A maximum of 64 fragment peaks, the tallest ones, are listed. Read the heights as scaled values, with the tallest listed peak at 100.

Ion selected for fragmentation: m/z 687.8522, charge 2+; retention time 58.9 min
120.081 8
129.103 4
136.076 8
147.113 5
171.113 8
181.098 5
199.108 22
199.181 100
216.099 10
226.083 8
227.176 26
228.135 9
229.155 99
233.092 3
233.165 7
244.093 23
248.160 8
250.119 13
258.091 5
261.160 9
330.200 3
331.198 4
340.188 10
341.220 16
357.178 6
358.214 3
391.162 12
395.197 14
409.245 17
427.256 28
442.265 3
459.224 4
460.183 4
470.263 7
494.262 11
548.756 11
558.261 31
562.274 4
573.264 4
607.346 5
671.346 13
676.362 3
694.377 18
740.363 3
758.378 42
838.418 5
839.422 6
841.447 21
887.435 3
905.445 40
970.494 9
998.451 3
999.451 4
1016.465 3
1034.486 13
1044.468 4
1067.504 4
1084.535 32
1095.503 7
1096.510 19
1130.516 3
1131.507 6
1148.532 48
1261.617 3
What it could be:
* LINEFSIYM[Oxidation]TK (prob. 99%)
PTMs: oxidation on M9
Chemical formula: C63H99N13O19S
Calculated monoisotopic mass: 1373.6901 Da
Mass error: -0.2 ppm
Matched intensity: 64%
Bonds covered: 10 of 10
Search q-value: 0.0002
Protein: Aspartate aminotransferase, mitochondrial (got2a, Q7SYK7)
Position in protein: 392-402
Peak identities: a_2 at 199.181 | y_9 at 1148.532 | y_6 at 758.378 | y_7 at 905.445 | y_9-CH4SO at 1084.535 | y_4 at 558.261 | b_2 at 227.176 | internal-NE at 244.093 | y_7-CH4SO at 841.447 | y_6-CH4SO at 694.377 | b_3 at 341.220 | y_3 at 395.197 | y_5 at 671.346 | y_8 at 1034.486 | internal-NEF at 391.162 | y_4-CH4SO at 494.262 | internal-NE-CO at 216.099 | internal-IN at 228.135 | y_8-CH4SO at 970.494 | imm F at 120.081 | y_2 at 248.160 | internal-NE-H2O at 226.083 | imm Y at 136.076 | b_4 at 470.263 | internal-INE at 357.178 | y_9-NH3 at 1131.507 | y_1 at 147.113 | y_5-CH4SO at 607.346 | y_1-H2O at 129.103 | y_3-CH4SO at 331.198 | a_4 at 442.265 | y_10 at 1261.617 | y_9-H2O at 1130.516 | y_7-H2O at 887.435 | y_6-H2O at 740.363

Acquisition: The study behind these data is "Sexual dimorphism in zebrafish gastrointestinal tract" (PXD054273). Biological source: Danio rerio. Sample conditions: material: gastrointestinal tract. Proteins were proteolysed with trypsin. Fragmentation: HCD; instrument: Q Exactive HF.